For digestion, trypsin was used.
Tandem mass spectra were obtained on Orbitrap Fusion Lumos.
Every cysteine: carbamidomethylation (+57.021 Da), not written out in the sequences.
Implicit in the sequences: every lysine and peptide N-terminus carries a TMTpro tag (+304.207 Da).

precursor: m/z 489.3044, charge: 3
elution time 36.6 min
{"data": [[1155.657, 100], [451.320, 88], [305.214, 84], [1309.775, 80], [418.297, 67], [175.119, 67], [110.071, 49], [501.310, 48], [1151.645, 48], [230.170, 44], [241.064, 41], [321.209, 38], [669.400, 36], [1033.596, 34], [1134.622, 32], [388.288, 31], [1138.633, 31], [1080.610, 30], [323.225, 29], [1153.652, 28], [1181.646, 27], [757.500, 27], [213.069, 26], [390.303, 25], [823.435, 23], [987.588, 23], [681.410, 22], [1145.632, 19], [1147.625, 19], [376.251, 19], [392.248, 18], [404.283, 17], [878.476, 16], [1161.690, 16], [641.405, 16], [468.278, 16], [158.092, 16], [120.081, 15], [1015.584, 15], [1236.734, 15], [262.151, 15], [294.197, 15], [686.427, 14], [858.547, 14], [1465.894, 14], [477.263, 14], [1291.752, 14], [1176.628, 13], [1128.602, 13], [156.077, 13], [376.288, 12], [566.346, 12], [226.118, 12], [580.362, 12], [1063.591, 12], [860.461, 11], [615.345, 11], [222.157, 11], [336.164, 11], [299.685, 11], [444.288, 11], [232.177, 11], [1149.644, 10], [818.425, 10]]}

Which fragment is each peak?
299.685 b3-NH3++, 305.214 whole tag, 451.320 y1, 501.310 b2-NH3, 580.362 y2, 669.400 b4-NH3, 681.410 y3, 686.427 b4, 987.588 y7-H2O, 1015.584 b7, 1465.894 precursor

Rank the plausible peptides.
  RGPAVTEK: 98%

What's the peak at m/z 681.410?
m/z 681.410 is due to y3, that is, the last 3 residues (TEK), charge 1+.